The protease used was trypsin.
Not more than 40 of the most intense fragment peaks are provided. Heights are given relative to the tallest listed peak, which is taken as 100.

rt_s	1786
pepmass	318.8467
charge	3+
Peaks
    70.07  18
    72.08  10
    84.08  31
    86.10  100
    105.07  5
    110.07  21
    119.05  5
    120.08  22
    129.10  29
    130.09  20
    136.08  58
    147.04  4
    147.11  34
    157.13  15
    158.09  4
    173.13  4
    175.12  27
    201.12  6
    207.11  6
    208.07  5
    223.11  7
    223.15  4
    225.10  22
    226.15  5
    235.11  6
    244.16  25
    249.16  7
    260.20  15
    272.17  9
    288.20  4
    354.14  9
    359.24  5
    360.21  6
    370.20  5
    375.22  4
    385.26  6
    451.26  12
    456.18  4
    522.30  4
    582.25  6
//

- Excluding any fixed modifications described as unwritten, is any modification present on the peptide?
  No, nothing to report.

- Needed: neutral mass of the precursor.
  953.518 Da, from (m/z − 1.00728) × 3.

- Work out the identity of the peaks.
  84.08 (imm K-NH3), 86.10 (imm L/I), 110.07 (imm H), 129.10 (y1-H2O), 130.09 (y1-NH3), 147.11 (y1), 173.13 (a2), 201.12 (b2), 260.20 (y2), 354.14 (int SHE), 375.22 (y3)

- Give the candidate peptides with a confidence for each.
  LSHELDLK
Certainty: 0.99
Alternatives: none

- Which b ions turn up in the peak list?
  b2.

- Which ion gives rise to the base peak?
  m/z 86.10 is due to imm L/I, that is, the immonium ion of leucine or isoleucine.

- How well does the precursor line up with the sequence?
  The calculated m/z comes out at 318.8467, for an error of +0.1 ppm.